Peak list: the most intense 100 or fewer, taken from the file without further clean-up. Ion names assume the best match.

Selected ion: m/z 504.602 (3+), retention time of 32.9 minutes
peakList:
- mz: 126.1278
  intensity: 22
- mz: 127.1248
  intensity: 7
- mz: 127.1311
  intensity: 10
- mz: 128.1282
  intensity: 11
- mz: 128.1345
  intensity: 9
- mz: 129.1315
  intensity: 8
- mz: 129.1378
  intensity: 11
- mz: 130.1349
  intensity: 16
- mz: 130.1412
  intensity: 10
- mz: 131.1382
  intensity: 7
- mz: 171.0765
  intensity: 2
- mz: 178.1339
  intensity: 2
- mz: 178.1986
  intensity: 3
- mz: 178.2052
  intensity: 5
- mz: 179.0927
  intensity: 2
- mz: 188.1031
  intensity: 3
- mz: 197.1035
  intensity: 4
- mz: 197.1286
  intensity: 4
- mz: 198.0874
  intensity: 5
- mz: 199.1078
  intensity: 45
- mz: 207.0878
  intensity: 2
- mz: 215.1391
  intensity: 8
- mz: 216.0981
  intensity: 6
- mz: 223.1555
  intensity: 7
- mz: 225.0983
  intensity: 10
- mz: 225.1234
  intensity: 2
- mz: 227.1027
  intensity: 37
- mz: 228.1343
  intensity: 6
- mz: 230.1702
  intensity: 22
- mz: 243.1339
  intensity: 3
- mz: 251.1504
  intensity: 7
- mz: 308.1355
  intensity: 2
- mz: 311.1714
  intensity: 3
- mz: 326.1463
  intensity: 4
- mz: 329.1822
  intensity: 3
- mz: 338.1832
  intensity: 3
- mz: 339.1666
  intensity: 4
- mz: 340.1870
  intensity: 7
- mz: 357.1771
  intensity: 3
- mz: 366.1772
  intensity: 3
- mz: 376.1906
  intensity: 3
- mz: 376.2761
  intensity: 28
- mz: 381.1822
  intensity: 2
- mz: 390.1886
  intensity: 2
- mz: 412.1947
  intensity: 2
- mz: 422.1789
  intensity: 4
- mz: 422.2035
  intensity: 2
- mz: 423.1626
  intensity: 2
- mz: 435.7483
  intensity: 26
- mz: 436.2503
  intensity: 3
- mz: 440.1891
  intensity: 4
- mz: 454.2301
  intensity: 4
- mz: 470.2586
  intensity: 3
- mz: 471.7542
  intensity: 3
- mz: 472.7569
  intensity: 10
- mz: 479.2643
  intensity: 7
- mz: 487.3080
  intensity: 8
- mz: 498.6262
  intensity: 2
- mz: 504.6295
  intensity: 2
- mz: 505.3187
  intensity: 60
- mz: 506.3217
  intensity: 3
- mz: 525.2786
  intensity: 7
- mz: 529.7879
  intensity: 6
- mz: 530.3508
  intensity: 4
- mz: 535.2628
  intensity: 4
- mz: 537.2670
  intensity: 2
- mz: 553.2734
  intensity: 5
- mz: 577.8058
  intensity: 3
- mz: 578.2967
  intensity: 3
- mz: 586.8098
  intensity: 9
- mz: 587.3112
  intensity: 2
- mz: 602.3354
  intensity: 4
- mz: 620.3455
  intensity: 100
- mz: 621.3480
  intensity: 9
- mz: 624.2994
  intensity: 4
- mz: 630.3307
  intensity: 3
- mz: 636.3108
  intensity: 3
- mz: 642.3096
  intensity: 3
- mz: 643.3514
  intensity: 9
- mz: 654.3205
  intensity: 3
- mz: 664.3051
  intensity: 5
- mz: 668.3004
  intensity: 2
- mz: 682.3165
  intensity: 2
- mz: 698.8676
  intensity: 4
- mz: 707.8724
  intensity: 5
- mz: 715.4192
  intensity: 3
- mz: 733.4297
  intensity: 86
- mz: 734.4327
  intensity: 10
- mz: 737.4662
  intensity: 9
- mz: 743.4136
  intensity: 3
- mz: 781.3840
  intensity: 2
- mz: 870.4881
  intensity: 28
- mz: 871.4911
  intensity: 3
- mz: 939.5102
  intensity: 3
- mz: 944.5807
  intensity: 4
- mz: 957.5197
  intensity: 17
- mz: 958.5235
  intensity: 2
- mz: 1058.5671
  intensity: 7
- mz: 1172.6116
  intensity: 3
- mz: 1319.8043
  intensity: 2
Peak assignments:
| m/z | ion |
|---|---|
| 126.13 | reporter |
| 127.12 | reporter |
| 127.13 | reporter |
| 128.13 | reporter |
| 128.13 | reporter |
| 129.13 | reporter |
| 129.14 | reporter |
| 130.13 | reporter |
| 130.14 | reporter |
| 131.14 | reporter |
| 188.10 | int(NT-CO) |
| 197.10 | int(SH-CO) |
| 198.09 | int(NT-H2O) |
| 199.11 | a2 |
| 207.09 | int(SH-H2O) |
| 215.14 | int(EI-CO) |
| 216.10 | int(NT) |
| 223.16 | int(HL-CO) |
| 225.10 | int(SH) |
| 225.12 | int(EI-H2O) |
| 227.10 | b2 |
| 228.13 | int(IN) |
| 230.17 | tag ion |
| 243.13 | int(EI) |
| 251.15 | int(HL) |
| 308.14 | int(TSH-H2O) |
| 311.17 | int(INT-H2O) |
| 326.15 | int(TSH) |
| 329.18 | int(INT) |
| 338.18 | int(SHL) |
| 339.17 | int(EIN-H2O) |
| 340.19 | b3 |
| 357.18 | int(EIN) |
| 366.18 | int(HLD) |
| 376.28 | y1 |
| 381.18 | b7-H2O++ |
| 390.19 | b7++ |
| 435.75 | y5++ |
| 436.25 | y5++ 13C |
| 440.19 | int(NTSH) |
| 454.23 | b4 |
| 470.26 | y6-H2O++ |
| 479.26 | y6++ |
| 487.31 | y2-H2O |
| 529.79 | y7++ |
| 537.27 | b5-H2O |
| 577.81 | y8-H2O++ |
| 578.30 | y8-NH3++ |
| 586.81 | y8++ |
| 587.31 | y8++ 13C |
| 602.34 | y3-H2O |
| 620.35 | y3 |
| 621.35 | y3 13C |
| 624.30 | b6-H2O |
| 642.31 | b6 |
| 643.35 | y9++ |
| 698.87 | y10-H2O++ |
| 707.87 | y10++ |
| 715.42 | y4-H2O |
| 733.43 | y4 |
| 734.43 | y4 13C |
| 870.49 | y5 |
| 871.49 | y5 13C |
| 939.51 | y6-H2O |
| 957.52 | y6 |
| 958.52 | y6 13C |
| 1058.57 | y7 |
| 1172.61 | y8 |
Candidates:
  PEINTSHLDEK(+229.16) 99%
Modifications: a TMT 6/10/11-plex tag on K11; Chemical formula: C62[13C]4H107N16[15N]O23; Bond coverage: 9 of 10; Protein's organism: Mus musculus; Observed mass: 1510.784 Da

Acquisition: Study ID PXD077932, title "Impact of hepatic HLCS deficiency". In terms of species, the sample is from Mus musculus. Sample details: run type: fraction series; material: liver; genotype: Hlcs floxed; time: 24 h fasted; tmt mix: eGFP-injected control and iCre-injected Hlcs liver knockout; fraction: 6. Protein digestion was performed with trypsin. Instrument: Orbitrap Fusion Lumos, HCD.